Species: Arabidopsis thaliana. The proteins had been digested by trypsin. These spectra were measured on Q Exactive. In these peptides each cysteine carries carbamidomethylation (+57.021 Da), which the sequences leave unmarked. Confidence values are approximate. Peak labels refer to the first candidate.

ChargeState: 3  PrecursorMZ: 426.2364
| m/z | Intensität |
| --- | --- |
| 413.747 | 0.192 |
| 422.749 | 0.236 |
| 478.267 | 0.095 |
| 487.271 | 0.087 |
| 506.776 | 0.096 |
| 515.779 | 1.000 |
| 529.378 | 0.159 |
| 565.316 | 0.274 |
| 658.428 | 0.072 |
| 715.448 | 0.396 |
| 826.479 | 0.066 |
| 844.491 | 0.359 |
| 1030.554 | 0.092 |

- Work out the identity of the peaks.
  y4+ 529.378, y5+ +E 658.428, y6+ +G 715.448, y7+ +E 844.491, y7++ 422.749, y8++ +E 487.271, y9+ +G 1030.554, y9++ 515.779, y10++ +V 565.316, y7-H2O+ 826.479, y7-H2O++ 413.747, y8-H2O++ 478.267, y9-H2O++ 506.776

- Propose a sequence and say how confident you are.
  1. FVGEEGEKLLR | 0.99

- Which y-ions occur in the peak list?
  y4, y5, y6, y7, y8, y9 and y10.

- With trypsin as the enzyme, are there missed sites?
  Missed cleavage count: 1; located after K8.

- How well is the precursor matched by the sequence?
  Expected m/z 426.2347; deviation +4.0 ppm.